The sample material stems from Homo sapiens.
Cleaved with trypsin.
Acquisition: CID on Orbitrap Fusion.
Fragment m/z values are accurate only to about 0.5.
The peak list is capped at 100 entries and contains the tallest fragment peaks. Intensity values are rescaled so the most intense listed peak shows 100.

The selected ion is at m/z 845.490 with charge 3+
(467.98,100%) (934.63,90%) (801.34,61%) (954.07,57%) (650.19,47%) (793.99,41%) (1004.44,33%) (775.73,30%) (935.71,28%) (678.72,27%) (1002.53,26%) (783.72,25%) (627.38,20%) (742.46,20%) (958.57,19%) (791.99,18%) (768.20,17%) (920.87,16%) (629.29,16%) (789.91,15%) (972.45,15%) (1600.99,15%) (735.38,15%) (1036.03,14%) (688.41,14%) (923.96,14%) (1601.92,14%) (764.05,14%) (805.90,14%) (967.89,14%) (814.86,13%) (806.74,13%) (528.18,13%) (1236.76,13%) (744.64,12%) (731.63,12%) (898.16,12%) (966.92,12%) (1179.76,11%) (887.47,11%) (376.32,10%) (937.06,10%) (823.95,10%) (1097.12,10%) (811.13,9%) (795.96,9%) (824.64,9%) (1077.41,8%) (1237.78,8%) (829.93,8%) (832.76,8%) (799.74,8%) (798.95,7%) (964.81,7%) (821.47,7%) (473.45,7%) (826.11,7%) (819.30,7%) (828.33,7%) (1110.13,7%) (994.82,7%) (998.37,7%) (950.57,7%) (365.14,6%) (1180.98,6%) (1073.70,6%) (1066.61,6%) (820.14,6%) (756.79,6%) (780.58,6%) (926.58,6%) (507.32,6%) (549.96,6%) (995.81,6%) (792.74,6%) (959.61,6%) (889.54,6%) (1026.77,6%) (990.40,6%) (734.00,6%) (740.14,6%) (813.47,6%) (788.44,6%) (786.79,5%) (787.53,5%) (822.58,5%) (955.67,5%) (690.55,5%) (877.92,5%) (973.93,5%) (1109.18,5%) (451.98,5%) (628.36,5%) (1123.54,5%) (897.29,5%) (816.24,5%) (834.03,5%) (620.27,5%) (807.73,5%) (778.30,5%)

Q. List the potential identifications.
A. {"[Acetyl]-ATGANATPLGK[Acetyl]LGPPGLPPLPGPK[TMT6plex]": "99%"}

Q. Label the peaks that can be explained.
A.
y1 376.32
y2 473.45
y4 627.38
y7 934.63
y7++ 467.98
y11++ 650.19
y12++ 678.72
y17++ 954.07
y18++ 1004.44
y20++ 1097.12
y20+++ 731.63
b6 528.18
b7 629.29
b11 1066.61
b12 1179.76
b13 1236.76
b16++ 744.64
b17 1600.99
b17++ 801.34
b19++ 898.16
b9-H2O 821.47
b17-H2O++ 791.99
y13++ or b16-H2O++ 735.38
y4 M+1 628.36
y7 M+1 935.71
b13 M+1 1237.78
b17 M+1 1601.92

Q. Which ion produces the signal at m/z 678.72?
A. m/z 678.72 represents y12++, namely the last 12 residues (GPPGLPPLPGPK), charge 2+.